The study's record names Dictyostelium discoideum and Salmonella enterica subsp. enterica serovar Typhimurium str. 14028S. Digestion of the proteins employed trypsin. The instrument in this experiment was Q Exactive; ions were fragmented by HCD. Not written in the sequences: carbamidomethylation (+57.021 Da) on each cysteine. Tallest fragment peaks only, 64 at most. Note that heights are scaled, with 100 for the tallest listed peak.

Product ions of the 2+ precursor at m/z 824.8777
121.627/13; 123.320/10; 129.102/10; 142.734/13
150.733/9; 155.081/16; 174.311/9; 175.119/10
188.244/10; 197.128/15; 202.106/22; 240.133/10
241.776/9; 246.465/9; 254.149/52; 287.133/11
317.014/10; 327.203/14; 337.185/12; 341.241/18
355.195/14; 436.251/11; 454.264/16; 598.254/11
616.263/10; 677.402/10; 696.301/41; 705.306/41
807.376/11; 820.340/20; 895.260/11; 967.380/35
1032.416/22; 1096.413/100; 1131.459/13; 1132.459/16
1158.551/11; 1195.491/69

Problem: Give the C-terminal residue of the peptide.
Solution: Arginine, symbol R.

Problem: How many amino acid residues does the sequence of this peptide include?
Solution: Its length is 15 residues.

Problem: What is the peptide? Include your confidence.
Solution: VTGPVVEM[Oxidation]DGDEQTR (0.99)

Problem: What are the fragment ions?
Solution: y1 = 175.119; y6 = 705.306; y7 = 820.340; y8 = 967.380; y9 = 1096.413; y10 = 1195.491; y10²⁺ = 598.254; y12²⁺ = 696.301; b4 = 355.195; b5 = 454.264; y9-CH4SO = 1032.416; b3-H2O = 240.133; b4-H2O = 337.185; b5-H2O = 436.251; a4 = 327.203; int. GP = 155.081; int. PV = 197.128; int. GPV = 254.149

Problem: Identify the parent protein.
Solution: Isocitrate dehydrogenase [NADP], mitochondrial (idhM, Q75JR2, Dictyostelium discoideum), residues 29 to 43.

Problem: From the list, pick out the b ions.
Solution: b4 and b5.

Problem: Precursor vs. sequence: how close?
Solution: Calculation gives m/z 824.8778, hence an error of -0.1 ppm.